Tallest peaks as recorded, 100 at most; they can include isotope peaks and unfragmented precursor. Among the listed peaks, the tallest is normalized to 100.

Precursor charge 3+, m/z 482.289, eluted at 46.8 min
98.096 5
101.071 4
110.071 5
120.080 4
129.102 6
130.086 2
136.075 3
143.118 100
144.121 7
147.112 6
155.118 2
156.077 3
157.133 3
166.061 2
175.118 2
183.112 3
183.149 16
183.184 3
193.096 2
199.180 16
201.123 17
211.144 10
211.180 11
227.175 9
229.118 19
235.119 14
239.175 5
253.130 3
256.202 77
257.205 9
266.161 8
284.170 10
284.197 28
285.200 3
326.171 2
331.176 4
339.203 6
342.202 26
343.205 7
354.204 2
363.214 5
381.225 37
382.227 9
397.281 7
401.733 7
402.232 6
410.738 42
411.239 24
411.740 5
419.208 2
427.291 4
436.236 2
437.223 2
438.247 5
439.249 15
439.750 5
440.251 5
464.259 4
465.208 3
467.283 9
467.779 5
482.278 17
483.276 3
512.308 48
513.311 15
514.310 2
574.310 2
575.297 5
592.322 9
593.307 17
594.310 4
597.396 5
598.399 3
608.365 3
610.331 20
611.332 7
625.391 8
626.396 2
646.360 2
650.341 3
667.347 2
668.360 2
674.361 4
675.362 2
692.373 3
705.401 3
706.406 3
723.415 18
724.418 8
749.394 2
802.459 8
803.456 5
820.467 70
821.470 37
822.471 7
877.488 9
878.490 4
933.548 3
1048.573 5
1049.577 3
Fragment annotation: 147.112: y1+; 284.170: y2+; 381.225: y3+; 610.331: y5+; 723.415: y6+; 820.467: y7+; 410.738: y7++; 933.548: y8+; 467.283: y8++; 1048.573: y9+; 284.197: b2+; 397.281: b3+; 512.308: b4+; 625.391: b5+; 129.102: y1-H2O+; 130.086: y1-NH3+; 266.161: y2-H2O+; 363.214: y3-H2O+; 464.259: y4-H2O+; 592.322: y5-H2O+; 593.307: y5-NH3+; 705.401: y6-H2O+; 802.459: y7-H2O+; 401.733: y7-H2O++; 143.118: a1+; 256.202: a2+; 597.396: a5+; 183.149: internal-IP-CO; 199.180: internal-LL-CO; 201.123: internal-LD-CO; 211.144: internal-IP; 227.175: internal-LL; 229.118: internal-LD; 235.119: internal-PH; 326.171: internal-DIP; 339.203: internal-PLQ; 342.202: internal-LLD; 440.251: internal-PLQT; 674.361: internal-PLQTPH; 101.071: immonium Q; 110.071: immonium H; 144.121: a1+ iso1; 257.205: a2+ iso1; 285.200: b2+ iso1; 343.205: internal-LLD iso1; 382.227: y3+ iso1; 402.232: y7-H2O++ iso1; 411.239: y7++ iso1; 411.740: y7++ iso2; 513.311: b4+ iso1; 514.310: b4+ iso2; 594.310: y5-NH3+ iso1; 598.399: a5+ iso1; 611.332: y5+ iso1; 626.396: b5+ iso1; 675.362: internal-PLQTPH iso1; 706.406: y6-H2O+ iso1; 724.418: y6+ iso1; 803.456: y7-H2O+ iso1; 821.470: y7+ iso1; 822.471: y7+ iso2; 1049.577: y9+ iso1
Candidates:
1. [Carbamidomethyl]-LLLDIPLQTPHK | high, 90%
Mods: carbamidomethylation on the N-terminus; Chemical formula: C67H113N17O18; Intensity explained: 85%; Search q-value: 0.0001; Protein match: E3 SUMO-protein ligase RanBP2 (Ranbp2, Q9ERU9); Residues: 1982-1993

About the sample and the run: The sample was prepared from Mus musculus. The sample: material: keratinocytes; genotype: Cre-inducible TurboID-MAP3K1 transgenic. The digest was prepared with trypsin. MS/MS on Orbitrap Eclipse, fragmentation by HCD.